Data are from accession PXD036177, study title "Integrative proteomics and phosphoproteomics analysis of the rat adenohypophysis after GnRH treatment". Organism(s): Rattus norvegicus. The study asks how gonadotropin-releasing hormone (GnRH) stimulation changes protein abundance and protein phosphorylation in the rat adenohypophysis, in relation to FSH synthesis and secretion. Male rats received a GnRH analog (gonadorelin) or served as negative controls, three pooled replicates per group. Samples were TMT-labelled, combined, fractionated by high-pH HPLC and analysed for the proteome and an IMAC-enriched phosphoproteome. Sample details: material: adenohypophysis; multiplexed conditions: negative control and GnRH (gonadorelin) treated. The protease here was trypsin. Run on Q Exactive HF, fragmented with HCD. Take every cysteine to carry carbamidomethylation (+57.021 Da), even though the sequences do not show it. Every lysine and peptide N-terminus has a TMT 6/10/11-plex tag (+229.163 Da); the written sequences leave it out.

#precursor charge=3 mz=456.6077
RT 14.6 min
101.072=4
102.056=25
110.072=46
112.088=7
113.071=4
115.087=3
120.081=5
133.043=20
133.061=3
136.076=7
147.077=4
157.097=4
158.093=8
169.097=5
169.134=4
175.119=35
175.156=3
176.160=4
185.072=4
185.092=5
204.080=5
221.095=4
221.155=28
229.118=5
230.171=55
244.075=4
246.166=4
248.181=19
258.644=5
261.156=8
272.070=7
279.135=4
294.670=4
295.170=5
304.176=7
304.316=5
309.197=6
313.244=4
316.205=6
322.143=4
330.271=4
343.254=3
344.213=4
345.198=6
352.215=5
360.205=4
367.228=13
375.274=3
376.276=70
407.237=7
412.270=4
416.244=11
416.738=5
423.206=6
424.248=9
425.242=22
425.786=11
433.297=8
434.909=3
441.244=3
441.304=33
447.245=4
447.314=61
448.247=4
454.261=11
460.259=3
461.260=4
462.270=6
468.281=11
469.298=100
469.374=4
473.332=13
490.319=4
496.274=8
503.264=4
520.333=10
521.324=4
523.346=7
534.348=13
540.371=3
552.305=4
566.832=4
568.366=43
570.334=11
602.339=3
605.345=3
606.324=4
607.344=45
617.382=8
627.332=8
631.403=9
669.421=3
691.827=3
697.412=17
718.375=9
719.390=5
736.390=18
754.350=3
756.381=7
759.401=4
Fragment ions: 376.276 y1+, 447.314 y2+, 534.348 y3+, 631.403 y4+, 316.205 y4++, 367.228 b1+, 454.261 b2+, 461.260 b7++, 719.390 b5-H2O+, 360.205 b5-H2O++, 110.072 Imm-H, 230.171 whole tag
Best match: HSPVSPSAK
Assignment confidence: probable, 95%
Modified residues: only the fixed ones | Molecular formula: C55[13C]8H104N14[15N]2O17 | Calculated monoisotopic mass: 1366.7974 Da | Explained intensity: 27% | Backbone bonds with an ion: 6 of 8 | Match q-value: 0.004